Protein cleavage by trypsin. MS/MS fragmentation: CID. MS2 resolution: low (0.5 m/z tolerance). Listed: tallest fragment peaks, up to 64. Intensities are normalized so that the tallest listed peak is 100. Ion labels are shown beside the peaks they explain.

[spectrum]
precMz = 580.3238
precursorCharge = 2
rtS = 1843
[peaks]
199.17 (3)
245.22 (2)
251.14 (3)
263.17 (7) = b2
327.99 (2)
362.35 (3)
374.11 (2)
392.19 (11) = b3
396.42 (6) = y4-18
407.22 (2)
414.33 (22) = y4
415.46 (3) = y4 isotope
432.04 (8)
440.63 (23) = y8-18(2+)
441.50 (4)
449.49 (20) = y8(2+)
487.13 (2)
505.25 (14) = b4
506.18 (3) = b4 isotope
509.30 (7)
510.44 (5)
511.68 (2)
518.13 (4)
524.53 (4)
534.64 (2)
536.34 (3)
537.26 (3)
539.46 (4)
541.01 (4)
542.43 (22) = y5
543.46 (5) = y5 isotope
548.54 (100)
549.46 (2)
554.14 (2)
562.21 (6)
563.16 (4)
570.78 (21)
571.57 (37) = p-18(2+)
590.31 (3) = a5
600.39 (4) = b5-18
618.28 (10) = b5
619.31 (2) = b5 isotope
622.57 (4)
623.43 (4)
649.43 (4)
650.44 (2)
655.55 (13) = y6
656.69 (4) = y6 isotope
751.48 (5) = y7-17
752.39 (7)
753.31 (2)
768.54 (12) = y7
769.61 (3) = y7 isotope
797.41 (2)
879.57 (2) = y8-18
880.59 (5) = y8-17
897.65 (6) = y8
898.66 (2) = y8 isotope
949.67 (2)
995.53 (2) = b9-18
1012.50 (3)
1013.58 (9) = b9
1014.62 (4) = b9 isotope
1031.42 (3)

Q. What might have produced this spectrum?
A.
1. M[Oxidation]DELIKPAVK [firm, 99%]

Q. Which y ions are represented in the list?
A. y4, y5, y6, y7 and y8.

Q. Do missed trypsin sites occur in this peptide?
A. No missed sites.